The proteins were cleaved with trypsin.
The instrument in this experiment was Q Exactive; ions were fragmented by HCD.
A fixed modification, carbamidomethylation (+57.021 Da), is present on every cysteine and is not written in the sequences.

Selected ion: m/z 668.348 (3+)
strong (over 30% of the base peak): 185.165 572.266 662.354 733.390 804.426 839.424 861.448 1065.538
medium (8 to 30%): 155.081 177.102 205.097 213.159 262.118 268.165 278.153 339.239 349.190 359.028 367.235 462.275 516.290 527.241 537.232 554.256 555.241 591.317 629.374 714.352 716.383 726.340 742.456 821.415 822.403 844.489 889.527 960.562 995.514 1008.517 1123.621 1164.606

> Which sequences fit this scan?
AGTENVPGIVGFGAAAELAMK
Match confidence: high
Other candidates: n/a

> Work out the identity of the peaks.
278.15: y2 +MK | 349.19: y3 +A | 462.28: y4 +L | 591.32: y5 +E | 662.35: y6 +A | 733.39: y7 +A | 804.43: y8 +A | 861.45: y9 +G | 1008.52: y10 +F | 1065.54: y11 +G | 1164.61: y12 +V | 716.38: y15^2 +PGI | 572.27: b6 | 726.34: b8 +PG | 839.42: b9 +I | 995.51: b11 +VG | 554.26: b6-H2O | 555.24: b6-NH3 | 821.42: b9-H2O | 822.40: b9-NH3 | 155.08: int PG | 177.10: int GF-CO | 185.17: int IV-CO | 205.10: int GF | 213.16: int IV | 262.12: int GFG | 268.17: int PGI | 367.24: int VPGI

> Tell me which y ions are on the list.
y2, y3, y4, y5, y6, y7, y8, y9, y10, y11, y12 and y15.

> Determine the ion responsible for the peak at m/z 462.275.
The signal at m/z 462.275 corresponds to y4, namely the last 4 residues (LAMK), charge 1+.

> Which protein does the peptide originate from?
cysteine desulfurase (nifS2, O66947), residues 245 to 265.